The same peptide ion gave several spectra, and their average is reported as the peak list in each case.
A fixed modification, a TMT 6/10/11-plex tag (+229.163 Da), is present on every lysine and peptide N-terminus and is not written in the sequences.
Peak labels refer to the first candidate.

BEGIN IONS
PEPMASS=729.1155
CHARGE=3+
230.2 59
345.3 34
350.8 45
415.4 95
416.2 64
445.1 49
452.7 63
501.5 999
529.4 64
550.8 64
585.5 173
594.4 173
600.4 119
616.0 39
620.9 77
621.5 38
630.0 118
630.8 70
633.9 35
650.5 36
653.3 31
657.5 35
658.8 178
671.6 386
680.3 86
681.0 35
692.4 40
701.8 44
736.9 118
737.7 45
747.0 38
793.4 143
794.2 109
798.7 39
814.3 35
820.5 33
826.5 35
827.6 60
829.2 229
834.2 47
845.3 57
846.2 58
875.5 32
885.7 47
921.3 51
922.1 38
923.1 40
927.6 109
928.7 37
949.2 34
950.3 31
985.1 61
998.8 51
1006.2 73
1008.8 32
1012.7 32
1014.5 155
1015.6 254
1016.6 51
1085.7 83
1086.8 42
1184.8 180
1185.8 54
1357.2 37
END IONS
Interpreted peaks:
- b5 2+, 501.5
- b9-H2O 2+, 671.6
- b12 2+, 829.2
- y12, 1184.8
- b7-H2O 2+, 585.5
- b7 2+, 594.4
- b11 2+, 793.4
- y6, 600.4
- b8 2+, 630.0
- b10 2+, 736.9
- y9, 927.6
- b3 2+, 415.4
- b9 2+, 680.3
- y11, 1085.7
- b16 2+, 1006.2
- y5, 529.4
- y12 iso1, 1185.8
- b14 2+, 921.3
- b13 2+, 885.7
- b2 2+, 350.8
- y11 iso1, 1086.8
- y9 iso1, 928.7
- y13 2+, 650.5
- y8, 826.5
- y3, 345.3
Call: LKEGDVSATLLALAGLR
Estimated probability: 0.99
Other possibilities: none
Modifications: only the fixed ones
Backbone bonds with an ion: 14 of 16

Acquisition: Organism of origin: Zea mays. Fragmentation technique: CID. Low-resolution MS/MS; allow 0.5 m/z on fragment masses.